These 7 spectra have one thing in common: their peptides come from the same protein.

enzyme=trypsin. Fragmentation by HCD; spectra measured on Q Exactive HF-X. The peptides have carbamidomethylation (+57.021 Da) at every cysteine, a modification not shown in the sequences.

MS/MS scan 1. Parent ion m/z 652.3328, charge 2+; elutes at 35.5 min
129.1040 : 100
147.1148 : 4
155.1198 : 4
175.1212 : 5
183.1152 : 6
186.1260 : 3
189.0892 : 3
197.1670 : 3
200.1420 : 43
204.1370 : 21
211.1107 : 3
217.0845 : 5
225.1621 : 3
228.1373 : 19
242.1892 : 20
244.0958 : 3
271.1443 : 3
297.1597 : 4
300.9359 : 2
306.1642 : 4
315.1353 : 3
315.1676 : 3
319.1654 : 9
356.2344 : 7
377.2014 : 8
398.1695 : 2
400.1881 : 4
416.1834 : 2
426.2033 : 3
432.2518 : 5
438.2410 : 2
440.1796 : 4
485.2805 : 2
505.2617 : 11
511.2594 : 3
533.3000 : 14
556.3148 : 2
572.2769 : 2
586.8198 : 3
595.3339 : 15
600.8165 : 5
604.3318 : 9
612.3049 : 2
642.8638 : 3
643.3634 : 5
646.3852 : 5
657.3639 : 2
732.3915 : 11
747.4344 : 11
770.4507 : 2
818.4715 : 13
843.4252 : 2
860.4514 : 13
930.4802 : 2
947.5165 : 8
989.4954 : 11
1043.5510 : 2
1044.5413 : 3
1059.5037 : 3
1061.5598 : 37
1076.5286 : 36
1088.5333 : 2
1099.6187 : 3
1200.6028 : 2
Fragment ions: y1 +R 175.1212 | y2 +M 306.1642 | y3 +A 377.2014 | y4 +Q 505.2617 | y5 +V 604.3318 | y6 +Q 732.3915 | y7 +Q 860.4514 | y8 +E 989.4954 | y9 +S 1076.5286 | b2 +NL 228.1373 | b3 +S 315.1676 | b5 +EQ 572.2769 | y7-17 843.4252 | y9-17 1059.5037 | b2-17 211.1107 | b3-18 297.1597 | b4-18 426.2033 | a2 200.1420
Best hit: NLSEQQVQAMR
Confidence: 0.99
Next best: none
Probably co-isolated: LKNEATITLDGK, 2+, precursor 651.88. Ions: y1 147.1148 | y2 204.1370 | b2 242.1892 | y3 319.1654 | b3 356.2344 | y4 432.2518 | b4 485.2805 | y5 533.3000 | b5 556.3148 | y6 646.3852 | b6 657.3639 | y7 747.4344 | b7 770.4507 | y8 818.4715 | y9 947.5165 | y10 1061.5598 | b10 1099.6187

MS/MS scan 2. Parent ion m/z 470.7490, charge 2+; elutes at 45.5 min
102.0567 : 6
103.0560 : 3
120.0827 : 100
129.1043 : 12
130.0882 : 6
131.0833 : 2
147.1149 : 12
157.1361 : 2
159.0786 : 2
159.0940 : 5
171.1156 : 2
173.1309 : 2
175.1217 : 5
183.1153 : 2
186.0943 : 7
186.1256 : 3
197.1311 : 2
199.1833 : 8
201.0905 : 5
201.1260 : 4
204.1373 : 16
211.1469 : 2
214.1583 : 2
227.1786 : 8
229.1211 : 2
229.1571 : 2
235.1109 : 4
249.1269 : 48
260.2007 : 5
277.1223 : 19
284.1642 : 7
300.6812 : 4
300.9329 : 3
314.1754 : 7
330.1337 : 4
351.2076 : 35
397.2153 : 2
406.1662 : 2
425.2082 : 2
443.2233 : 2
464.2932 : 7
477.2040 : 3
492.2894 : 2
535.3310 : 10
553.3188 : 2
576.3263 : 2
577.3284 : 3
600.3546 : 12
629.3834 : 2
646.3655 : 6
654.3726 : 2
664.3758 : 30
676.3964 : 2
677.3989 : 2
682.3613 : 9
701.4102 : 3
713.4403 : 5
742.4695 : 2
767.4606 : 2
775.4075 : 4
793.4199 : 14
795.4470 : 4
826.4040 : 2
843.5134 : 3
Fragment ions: y1 +K 147.1149 | y2 +G 204.1373 | y3 +F 351.2076 | y4 +I 464.2932 | y5 +A 535.3310 | y6 +E 664.3758 | y7 +E 793.4199 | y7(2+) 397.2153 | b2 +FE 277.1223 | b3 +E 406.1662 | b4 +A 477.2040 | y1-18 129.1043 | y1-17 130.0882 | y2-18 186.1256 | y6-18 646.3655 | y7-18 775.4075 | a2 249.1269 | internal-EA 201.0905 | internal-EAI 314.1754 | internal-EEA 330.1337 | internal-EEAI 443.2233 | imm. E 102.0567 | imm. F 120.0827
Best hit: FEEAIFGK
Confidence: 0.99
Next best: none

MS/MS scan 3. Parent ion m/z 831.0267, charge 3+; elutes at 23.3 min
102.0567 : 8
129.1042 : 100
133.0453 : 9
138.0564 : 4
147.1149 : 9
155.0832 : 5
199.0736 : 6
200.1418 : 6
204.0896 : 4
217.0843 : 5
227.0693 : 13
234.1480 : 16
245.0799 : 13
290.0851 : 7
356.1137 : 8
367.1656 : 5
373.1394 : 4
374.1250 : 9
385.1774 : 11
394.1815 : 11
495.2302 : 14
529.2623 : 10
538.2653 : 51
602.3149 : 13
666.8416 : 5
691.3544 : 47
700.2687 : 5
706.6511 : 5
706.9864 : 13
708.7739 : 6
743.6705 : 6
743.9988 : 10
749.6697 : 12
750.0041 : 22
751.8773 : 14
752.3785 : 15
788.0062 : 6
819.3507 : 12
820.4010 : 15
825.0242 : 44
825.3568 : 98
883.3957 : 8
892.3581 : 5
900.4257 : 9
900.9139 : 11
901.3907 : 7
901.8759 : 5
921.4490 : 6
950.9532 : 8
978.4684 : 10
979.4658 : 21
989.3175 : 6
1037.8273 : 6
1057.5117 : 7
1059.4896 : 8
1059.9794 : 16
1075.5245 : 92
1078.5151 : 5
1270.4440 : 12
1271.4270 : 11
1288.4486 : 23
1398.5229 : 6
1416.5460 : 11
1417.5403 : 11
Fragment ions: y1 +K 147.1149 | y2 +S 234.1480 | y3 +C 394.1815 | y4 +T 495.2302 | y6 +PV 691.3544 | y7 +E 820.4010 | y8 +T 921.4490 | y9 +G 978.4684 | y10 +P 1075.5245 | y10(2+) 538.2653 | y11(2+) +K 602.3149 | y15(2+) 751.8773 | y17(2+) +CH 900.4257 | y18(2+) +T 950.9532 | y19(2+) +G 979.4658 | y20(3+) +C 706.6511 | y21(3+) +E 749.6697 | y22(3+) +D 788.0062 | b2 +ED 245.0799 | b3 +E 374.1250 | b8 989.3175 | b12 1288.4486 | b13 +K 1416.5460 | b13(2+) 708.7739 | y1-18 129.1042 | y10-18 1057.5117 | y10-18(2+) 529.2623 | b2-18 227.0693 | b3-18 356.1137 | b12-18 1270.4440 | b12-17 1271.4270 | b13-17(2+) 700.2687 | a1 102.0567 | a2 217.0843 | precursor-18(3+) 825.0242 | precursor-17(3+) 825.3568 | internal-PG 155.0832 | internal-AK 200.1418 | internal-EC 290.0851 | internal-PGTE 385.1774 | imm. C(cam) 133.0453 | y21(3+)+i 750.0041 | y15(2+)+i 752.3785 | b13+i 1417.5403
Best hit: EDECGTCHGNGAKPGTEPVTCSK
Confidence: 0.99
Next best: none

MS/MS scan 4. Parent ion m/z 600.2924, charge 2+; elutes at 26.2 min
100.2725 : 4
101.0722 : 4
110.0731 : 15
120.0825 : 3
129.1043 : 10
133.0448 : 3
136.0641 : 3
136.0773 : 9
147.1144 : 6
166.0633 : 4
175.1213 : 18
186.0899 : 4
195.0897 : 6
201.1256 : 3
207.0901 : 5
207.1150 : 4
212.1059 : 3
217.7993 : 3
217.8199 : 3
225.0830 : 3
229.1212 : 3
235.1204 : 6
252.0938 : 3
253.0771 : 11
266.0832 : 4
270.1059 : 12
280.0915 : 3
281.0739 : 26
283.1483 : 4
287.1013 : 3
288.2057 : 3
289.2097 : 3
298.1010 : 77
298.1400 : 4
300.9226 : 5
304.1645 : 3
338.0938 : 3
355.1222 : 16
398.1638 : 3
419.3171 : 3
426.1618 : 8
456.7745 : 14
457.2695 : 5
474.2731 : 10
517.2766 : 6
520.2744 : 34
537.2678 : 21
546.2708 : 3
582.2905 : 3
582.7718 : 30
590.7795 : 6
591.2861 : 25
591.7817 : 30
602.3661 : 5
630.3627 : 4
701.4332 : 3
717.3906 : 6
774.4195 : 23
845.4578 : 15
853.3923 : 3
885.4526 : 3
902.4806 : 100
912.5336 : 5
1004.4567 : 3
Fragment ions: y1 +R 175.1213 | y2 +E 304.1645 | y4 +NV 517.2766 | y5 +I 630.3627 | y6 +S 717.3906 | y7 +G 774.4195 | y8 +A 845.4578 | y9 +G 902.4806 | y10(2+) +H 520.2744 | b2 +CH 298.1010 | b3 +G 355.1222 | b4 +A 426.1618 | y9-17 885.4526 | b2-18 280.0915 | a1 133.0448 | a2 270.1059 | a4 398.1638 | precursor-18(2+) 591.2861 | precursor-17(2+) 591.7817 | internal-GAG 186.0899 | internal-HG 195.0897 | internal-SI 201.1256 | internal-VE 229.1212 | imm. H 110.0731
Best hit: CHGAGSINVER
Confidence: 0.99
Next best: none

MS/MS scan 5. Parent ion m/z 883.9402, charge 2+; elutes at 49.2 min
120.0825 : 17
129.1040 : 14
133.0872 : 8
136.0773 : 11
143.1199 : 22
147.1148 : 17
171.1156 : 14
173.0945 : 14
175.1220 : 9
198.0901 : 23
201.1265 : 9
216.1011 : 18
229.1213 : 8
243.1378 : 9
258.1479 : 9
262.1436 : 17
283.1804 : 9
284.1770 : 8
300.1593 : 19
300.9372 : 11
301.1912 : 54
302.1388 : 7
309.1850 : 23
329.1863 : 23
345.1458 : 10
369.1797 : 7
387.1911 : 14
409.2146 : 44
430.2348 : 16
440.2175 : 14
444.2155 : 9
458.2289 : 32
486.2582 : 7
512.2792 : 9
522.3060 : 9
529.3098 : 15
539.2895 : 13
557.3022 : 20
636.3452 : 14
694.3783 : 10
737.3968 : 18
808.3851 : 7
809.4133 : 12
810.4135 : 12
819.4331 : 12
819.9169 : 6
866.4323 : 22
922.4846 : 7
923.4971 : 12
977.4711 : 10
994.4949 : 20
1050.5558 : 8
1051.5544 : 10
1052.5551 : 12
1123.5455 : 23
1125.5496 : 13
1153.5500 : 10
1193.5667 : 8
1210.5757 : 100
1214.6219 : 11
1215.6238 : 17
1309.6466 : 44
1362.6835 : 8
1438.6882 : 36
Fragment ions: y1 +K 147.1148 | y2 +D 262.1436 | y3 +F 409.2146 | y4 +I 522.3060 | y5 +N 636.3452 | y6 +T 737.3968 | y7 +E 866.4323 | y8 +Q 994.4949 | y9 +E 1123.5455 | y10 +S 1210.5757 | y11 +V 1309.6466 | y12 +E 1438.6882 | b3 +ASG 216.1011 | b4 +I 329.1863 | b5 +E 458.2289 | b6 +V 557.3022 | y1-18 129.1040 | y8-17 977.4711 | b3-18 198.0901 | b5-18 440.2175 | b6-18 539.2895 | a4 301.1912 | a5 430.2348 | a6 529.3098 | internal-GI-28 143.1199 | internal-GI 171.1156 | internal-EV-28 201.1265 | internal-EV 229.1213 | internal-IE 243.1378 | internal-SGI 258.1479 | internal-GIE 300.1593 | internal-SEQ 345.1458 | internal-SGIE 387.1911 | internal-VSEQ 444.2155 | imm. F 120.0825
Best hit: ASGIEVSEQETNIFDK
Confidence: 0.99
Next best: none

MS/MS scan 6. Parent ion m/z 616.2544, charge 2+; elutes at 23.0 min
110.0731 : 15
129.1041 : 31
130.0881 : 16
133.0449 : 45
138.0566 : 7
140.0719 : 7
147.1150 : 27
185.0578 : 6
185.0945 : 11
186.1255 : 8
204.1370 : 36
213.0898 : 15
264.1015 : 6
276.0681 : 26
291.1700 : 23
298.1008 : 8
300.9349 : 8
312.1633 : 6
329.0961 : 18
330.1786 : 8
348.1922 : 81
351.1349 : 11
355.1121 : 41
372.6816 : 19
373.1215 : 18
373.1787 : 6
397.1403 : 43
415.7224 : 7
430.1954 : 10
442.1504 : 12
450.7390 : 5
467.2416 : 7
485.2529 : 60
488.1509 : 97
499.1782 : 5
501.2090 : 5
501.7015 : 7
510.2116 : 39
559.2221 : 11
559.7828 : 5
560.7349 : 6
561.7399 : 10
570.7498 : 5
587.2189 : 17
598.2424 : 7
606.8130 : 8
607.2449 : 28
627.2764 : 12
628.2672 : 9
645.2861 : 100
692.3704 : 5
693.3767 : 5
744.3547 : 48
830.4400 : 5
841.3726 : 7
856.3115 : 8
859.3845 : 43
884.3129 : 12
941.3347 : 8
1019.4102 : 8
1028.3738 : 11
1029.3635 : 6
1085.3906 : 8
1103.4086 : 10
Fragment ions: y1 +K 147.1150 | y2 +G 204.1370 | y3 +S 291.1700 | y4 +G 348.1922 | y5 +H 485.2529 | y6 +C 645.2861 | y7 +V 744.3547 | y7(2+) 372.6816 | y8 +D 859.3845 | y8(2+) 430.1954 | y9 +C 1019.4102 | y9(2+) 510.2116 | y10(2+) +T 560.7349 | b2 +(pyro)-QT 213.0898 | b3 +C 373.1215 | b4 +D 488.1509 | b5 +V 587.2189 | b7 +CH 884.3129 | b8 +G 941.3347 | b9 +S 1028.3738 | b10 +G 1085.3906 | y1-18 129.1041 | y1-17 130.0881 | y2-18 186.1255 | y4-18 330.1786 | y5-18 467.2416 | y6-18 627.2764 | y8-18 841.3726 | y9-18(2+) 501.2090 | y9-17(2+) 501.7015 | b3-18 355.1121 | a2 185.0945 | a5 559.2221 | precursor-18(2+) 607.2449 | internal-CD 276.0681 | internal-CH 298.1008 | imm. H 110.0731 | imm. C(cam) 133.0449
Best hit: (pyro)-QTCDVCHGSGK
Confidence: 0.99
Next best: none

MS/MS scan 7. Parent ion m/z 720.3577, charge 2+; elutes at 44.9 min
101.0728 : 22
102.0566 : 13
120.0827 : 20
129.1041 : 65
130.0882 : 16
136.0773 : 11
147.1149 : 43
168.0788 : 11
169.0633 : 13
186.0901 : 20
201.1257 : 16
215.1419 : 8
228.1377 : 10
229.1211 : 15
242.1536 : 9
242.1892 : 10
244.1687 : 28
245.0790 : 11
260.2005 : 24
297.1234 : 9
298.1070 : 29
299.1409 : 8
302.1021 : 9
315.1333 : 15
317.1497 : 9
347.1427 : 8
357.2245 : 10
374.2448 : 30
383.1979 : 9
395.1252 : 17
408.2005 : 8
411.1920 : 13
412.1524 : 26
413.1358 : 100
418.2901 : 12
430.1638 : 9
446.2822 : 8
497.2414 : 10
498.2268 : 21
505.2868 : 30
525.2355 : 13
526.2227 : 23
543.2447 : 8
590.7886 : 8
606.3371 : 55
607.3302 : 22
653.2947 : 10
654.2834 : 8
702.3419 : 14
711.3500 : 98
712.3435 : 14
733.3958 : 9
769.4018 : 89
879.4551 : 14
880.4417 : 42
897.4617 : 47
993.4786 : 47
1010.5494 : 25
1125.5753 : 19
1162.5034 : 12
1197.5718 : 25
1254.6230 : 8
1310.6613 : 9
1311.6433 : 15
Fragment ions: y1 +K 147.1149 | y2 +L 260.2005 | y3 +N 374.2448 | y4 +M 505.2868 | y5 +T 606.3371 | y6 +Y 769.4018 | y7 +Q 897.4617 | y8 +L 1010.5494 | y9 +D 1125.5753 | y10 +E 1254.6230 | y11 +G 1311.6433 | b2 +QG 186.0901 | b3 +E 315.1333 | b4 +D 430.1638 | b5 +L 543.2447 | y1-18 129.1041 | y1-17 130.0882 | y7-18 879.4551 | y7-17 880.4417 | b2-18 168.0788 | b2-17 169.0633 | b3-18 297.1234 | b3-17 298.1070 | b4-18 412.1524 | b4-17 413.1358 | b5-18 525.2355 | b5-17 526.2227 | b6-18 653.2947 | b6-17 654.2834 | b10-18 1162.5034 | a1 101.0728 | precursor-18(2+) 711.3500 | internal-DL-28 201.1257 | internal-NL 228.1377 | internal-DL 229.1211 | internal-LQ 242.1536 | internal-ED 245.0790 | internal-GED 302.1021 | internal-TMN 347.1427 | imm. E 102.0566 | imm. Y 136.0773
Best hit: QGEDLQYTMNLK
Confidence: 0.99
Next best: none
Probably co-isolated: KIGFPGETEFTGR, 2+, precursor 719.88. Ions: b2 242.1892 | b4 446.2822 | y9 993.4786 | y11 1197.5718 | y12 1310.6613

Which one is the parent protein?
Chaperone protein DnaJ (dnaJ, A0A2R7ZZS2, Carnobacterium divergens).

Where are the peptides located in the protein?
QGEDLQYTMNLK (124-135), FEEAIFGK (136-143), EDECGTCHGNGAKPGTEPVTCSK (152-174), CHGAGSINVER (175-185), QTCDVCHGSGK (196-206), NLSEQQVQAMR (347-357), ASGIEVSEQETNIFDK (362-377).

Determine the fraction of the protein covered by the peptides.
That is 92 of 391 residues, so 24%.